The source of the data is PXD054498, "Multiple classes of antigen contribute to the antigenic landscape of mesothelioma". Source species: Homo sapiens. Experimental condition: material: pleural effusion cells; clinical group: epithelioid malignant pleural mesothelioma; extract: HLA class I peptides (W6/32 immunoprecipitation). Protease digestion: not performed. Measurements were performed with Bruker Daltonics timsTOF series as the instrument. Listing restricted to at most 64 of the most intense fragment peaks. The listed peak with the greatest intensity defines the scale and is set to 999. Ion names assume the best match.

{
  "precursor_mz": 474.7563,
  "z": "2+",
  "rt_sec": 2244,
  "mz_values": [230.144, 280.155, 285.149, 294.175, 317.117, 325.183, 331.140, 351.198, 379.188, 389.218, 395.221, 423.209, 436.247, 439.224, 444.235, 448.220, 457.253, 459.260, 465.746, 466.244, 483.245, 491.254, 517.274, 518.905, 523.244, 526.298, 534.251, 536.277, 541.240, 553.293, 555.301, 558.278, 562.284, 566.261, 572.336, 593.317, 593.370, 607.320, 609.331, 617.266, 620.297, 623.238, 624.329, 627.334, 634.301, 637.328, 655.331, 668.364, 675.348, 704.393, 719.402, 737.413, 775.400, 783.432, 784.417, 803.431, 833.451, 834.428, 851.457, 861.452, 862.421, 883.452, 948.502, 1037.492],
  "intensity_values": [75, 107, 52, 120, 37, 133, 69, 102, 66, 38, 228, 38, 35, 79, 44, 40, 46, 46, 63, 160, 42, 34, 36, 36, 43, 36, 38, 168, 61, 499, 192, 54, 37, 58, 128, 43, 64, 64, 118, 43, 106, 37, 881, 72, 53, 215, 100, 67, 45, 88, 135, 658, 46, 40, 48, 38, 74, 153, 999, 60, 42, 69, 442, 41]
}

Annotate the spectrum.
230.144 = internal-TK, 294.175 = y2+, 325.183 = b3+, 379.188 = b4-NH3+, 395.221 = y3+, 465.746 = precursor-H2O++, 466.244 = precursor-NH3++, 483.245 = b5+, 536.277 = b6-H2O+, 553.293 = y5+, 624.329 = y6+, 627.334 = a7+, 637.328 = b7-H2O+, 655.331 = b7+, 719.402 = y7-H2O+, 737.413 = y7+, 783.432 = b8+, 833.451 = y8-H2O+, 834.428 = y8-NH3+, 851.457 = y8+, 948.502 = precursor+

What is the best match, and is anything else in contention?
PNIASATKF
Reliability: almost certain